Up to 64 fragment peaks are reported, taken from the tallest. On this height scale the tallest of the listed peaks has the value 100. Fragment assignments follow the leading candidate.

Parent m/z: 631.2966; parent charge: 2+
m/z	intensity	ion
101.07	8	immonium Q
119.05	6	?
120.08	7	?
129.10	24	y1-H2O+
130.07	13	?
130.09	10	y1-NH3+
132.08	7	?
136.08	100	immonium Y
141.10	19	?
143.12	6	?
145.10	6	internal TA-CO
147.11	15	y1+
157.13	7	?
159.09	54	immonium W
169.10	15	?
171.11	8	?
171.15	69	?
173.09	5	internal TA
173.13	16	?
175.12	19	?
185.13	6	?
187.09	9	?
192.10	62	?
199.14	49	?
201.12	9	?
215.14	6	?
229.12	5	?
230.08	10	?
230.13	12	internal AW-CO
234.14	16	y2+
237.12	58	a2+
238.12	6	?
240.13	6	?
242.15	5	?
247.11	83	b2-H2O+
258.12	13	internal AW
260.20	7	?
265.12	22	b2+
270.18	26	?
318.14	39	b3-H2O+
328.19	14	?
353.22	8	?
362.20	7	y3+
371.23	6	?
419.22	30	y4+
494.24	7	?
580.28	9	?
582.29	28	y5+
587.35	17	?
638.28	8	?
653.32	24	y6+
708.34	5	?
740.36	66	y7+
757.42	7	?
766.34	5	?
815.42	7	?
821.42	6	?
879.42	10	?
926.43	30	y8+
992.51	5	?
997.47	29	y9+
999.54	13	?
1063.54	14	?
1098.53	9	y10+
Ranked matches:
* YTAWSAYGQSK | 99%
PTMs: none
Molecular formula: C58H80N14O18
Calculated mass: 1260.5775 Da
Error: +0.9 ppm
Share of listed intensity explained: 56%
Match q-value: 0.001
Source protein: Protochlorophyllide reductase (PCOR1329_LOCUS80413, A0ABN9XXZ1)
Observed mass: 1260.579 Da

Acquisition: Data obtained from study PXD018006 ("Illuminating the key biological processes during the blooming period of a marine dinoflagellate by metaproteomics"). Species of origin: Prorocentrum donghaiense. The sample: material: cells (field phytoplankton); setting: coastal sea, dinoflagellate bloom area; extract: tryptic peptides, high-pH reversed-phase fraction. The proteins were cleaved with trypsin. Note that the data were acquired on Q Exactive HF with HCD fragmentation.